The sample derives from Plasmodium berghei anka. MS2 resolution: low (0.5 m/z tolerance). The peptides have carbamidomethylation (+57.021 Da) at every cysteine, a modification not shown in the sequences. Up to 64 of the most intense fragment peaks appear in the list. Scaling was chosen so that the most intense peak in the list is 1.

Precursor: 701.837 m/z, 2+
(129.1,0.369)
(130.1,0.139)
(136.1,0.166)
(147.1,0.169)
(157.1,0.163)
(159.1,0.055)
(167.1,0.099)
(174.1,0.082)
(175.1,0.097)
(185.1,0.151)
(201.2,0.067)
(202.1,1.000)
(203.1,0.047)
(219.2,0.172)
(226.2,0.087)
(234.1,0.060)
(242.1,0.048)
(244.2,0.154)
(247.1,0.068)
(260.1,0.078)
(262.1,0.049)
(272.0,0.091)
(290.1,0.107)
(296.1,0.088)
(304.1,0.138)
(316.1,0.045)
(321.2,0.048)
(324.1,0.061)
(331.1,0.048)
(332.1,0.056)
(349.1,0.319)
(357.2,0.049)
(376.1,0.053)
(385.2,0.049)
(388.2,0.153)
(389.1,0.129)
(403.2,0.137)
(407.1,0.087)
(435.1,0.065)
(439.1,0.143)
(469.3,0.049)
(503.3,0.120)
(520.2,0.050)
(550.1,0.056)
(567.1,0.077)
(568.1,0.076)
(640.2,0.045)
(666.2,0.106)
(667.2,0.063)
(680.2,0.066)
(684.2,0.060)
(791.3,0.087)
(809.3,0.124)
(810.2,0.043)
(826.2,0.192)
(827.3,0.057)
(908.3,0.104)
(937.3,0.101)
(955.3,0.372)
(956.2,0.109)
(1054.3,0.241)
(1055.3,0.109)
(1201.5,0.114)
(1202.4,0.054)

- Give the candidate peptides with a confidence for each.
  1. SNFVECYDKIK, probability 99%

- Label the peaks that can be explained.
  129.1 is y1-18, 136.1 is imm Y, 147.1 is y1, 174.1 is a2, 185.1 is b2-17, 202.1 is b2, 242.1 is y2-18, 260.1 is y2, 321.2 is a3, 331.1 is b3-18, 332.1 is b3-17, 349.1 is b3, 388.2 is y3, 503.3 is y4, 666.2 is y5, 809.3 is y6-17, 810.2 is y6-17 isotope, 826.2 is y6, 827.3 is y6 isotope, 937.3 is y7-18, 955.3 is y7, 956.2 is y7 isotope, 1054.3 is y8, 1055.3 is y8 isotope, 1201.5 is y9, 1202.4 is y9 isotope

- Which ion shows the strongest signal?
  You are looking at b2 at m/z 202.1, which corresponds to the first 2 residues (SN), charge 1+.

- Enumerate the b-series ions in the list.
  b2 and b3.

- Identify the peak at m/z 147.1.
  m/z 147.1, ion y1, the last residue (K), charge 1+.